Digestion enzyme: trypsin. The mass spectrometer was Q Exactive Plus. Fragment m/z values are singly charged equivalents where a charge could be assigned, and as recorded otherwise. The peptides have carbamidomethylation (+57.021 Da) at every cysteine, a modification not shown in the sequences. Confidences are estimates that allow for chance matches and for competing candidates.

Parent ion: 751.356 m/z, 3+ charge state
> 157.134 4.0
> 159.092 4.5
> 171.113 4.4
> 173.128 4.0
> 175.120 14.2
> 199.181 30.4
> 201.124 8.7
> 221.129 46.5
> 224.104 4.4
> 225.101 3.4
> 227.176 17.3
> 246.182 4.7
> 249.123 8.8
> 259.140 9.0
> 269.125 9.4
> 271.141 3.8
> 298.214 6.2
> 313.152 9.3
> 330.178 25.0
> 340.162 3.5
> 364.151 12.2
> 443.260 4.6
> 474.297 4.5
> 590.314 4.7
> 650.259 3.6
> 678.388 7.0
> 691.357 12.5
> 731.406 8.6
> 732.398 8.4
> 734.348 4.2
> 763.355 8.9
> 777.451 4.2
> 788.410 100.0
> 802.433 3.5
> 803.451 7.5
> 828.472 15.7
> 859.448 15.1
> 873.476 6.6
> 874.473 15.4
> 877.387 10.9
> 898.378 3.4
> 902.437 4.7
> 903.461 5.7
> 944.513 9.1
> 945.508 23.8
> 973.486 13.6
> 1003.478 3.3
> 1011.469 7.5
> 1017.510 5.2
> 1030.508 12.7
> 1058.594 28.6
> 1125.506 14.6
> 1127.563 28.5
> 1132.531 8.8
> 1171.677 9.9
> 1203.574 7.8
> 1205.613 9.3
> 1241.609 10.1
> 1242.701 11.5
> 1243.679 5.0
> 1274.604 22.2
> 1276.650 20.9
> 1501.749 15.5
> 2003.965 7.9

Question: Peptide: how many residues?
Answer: Length: 20 residues.

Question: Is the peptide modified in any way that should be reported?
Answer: Modifications to report: none.

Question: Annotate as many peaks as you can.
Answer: AV internal at 171.113 | y(1) at 175.120 | a(2) at 221.129 | SH internal at 225.101 | b(2) at 249.123 | NPG internal at 269.125 | PTN internal at 313.152 | PGNA internal at 340.162 | b(3) at 364.151 | y(5) at 590.314 | y(6) at 691.357 | y(7) at 788.410 | y(8) at 859.448 | b(7) at 898.378 | y(9) at 973.486 | b(8) at 1011.469 | y(10) at 1030.508 | b(9) at 1125.506 | y(11) at 1127.563 | y(12) at 1241.609 | y(18) at 2003.965

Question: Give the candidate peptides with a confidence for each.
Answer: {"TFDYFSHINPGNAPTNMAVR": "99%"}